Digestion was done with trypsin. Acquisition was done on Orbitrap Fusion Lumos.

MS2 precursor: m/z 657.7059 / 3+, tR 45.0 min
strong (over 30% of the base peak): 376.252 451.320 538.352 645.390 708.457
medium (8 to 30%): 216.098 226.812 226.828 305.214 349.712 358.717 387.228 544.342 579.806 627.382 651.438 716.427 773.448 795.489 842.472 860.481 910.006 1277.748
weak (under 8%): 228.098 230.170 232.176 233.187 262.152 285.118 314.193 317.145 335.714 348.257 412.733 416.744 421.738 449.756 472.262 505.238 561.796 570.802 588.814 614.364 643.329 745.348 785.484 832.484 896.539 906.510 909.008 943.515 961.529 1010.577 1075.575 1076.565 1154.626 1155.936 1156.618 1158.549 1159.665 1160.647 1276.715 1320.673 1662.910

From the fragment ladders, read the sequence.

The precursor has m/z 657.7059 and charge 3+, which gives a neutral mass of 1970.096 Da.

y ladder, read from the C-terminal end, beginning with water plus a proton (19.018):
y1 451.320: +432.302 = K(+304.21)
y2 538.352: +87.032 = S
y3 651.438: +113.086 = L/I
y4 708.457: +57.019 = G
y5 795.489: +87.032 = S
y6 896.539: +101.050 = T
y7 1010.577: +114.038 = N
Gap between the last y ion and the whole peptide (MH+): 960.53 = a gap of unknown composition

b ions read from the N-terminal end; the starting point is a proton (1.007):
b1 376.252: +375.245 = A with the terminal +304.21
b3 544.342: +168.090 = a gap that fits A + P (order open)
b4 645.390: +101.048 = T
b5 716.427: +71.037 = A
b6 773.448: +57.021 = G
b7 860.481: +87.033 = S
b8 961.529: +101.048 = T
b9 1075.575: +114.046 = N
b ion 1320.673: +245.098 = a gap that fits M + N (order open)
Gap between the last b ion and the whole peptide (MH+, less water): 632.42 = a gap of unknown composition

These singly charged ions give only part of the sequence: (+304.21)-A[168.090]TAGSTNTSGLSK(+304.21). Read L as L or I.

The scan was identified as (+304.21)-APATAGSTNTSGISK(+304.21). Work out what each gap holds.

The gap of 168.090 is PA, calculated 168.090.
Total: 1970.093 Da calculated, 1970.096 Da from the precursor.

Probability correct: 99%
What each peak is: 216.098 = internal-TN, 305.214 = cleaved tag, 317.145 = internal-TNT, 348.257 = a1, 376.252 = b1, 451.320 = y1, 538.352 = y2, 544.342 = b3, 627.382 = b4-H2O, 645.390 = b4, 651.438 = y3, 708.457 = y4, 716.427 = b5, 773.448 = b6, 795.489 = y5, 832.484 = a7, 842.472 = b7-H2O, 860.481 = b7, 896.539 = y6, 943.515 = b8-H2O, 961.529 = b8, 1010.577 = y7, 1075.575 = b9, 1320.673 = b12